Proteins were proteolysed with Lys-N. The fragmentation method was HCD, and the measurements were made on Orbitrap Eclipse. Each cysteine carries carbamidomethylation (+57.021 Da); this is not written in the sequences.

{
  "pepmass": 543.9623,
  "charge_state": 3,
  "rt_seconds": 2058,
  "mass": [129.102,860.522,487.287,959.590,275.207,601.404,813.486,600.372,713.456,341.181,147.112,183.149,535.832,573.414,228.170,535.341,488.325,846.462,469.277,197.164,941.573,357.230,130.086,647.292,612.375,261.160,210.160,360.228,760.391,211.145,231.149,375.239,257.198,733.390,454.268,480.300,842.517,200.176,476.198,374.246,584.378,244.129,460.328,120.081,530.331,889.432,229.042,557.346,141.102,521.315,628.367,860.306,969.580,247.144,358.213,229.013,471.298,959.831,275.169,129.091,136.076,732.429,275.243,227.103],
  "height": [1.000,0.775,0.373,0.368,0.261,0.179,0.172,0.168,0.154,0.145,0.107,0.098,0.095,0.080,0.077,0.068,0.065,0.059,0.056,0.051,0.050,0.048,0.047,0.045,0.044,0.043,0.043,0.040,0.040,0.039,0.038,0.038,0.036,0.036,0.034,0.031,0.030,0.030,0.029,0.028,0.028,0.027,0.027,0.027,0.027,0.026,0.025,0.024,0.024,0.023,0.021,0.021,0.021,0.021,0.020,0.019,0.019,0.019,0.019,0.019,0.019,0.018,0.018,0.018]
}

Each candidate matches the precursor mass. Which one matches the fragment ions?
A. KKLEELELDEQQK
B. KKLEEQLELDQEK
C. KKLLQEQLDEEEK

Candidate A. Counting the matched b and y ions gives 8 for A, 4 for B and 3 for C.

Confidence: 99%
Ions assigned:
mz,ion
129.102,b2²⁺
147.112,y1
130.086,y1-NH3
647.292,y5
760.391,y6
257.198,b2
733.390,b12-H2O²⁺
889.432,y7
628.367,b5
275.169,y2
Looks chimeric with: KVFLLPDKK, 2+, precursor 544.35. Ions: b2 228.170, y2 275.207, b3 375.239, y4 487.287, b4 488.325, y5 600.372, b5 601.404, y6 713.456, b7 813.486, y7 860.522, y8 959.590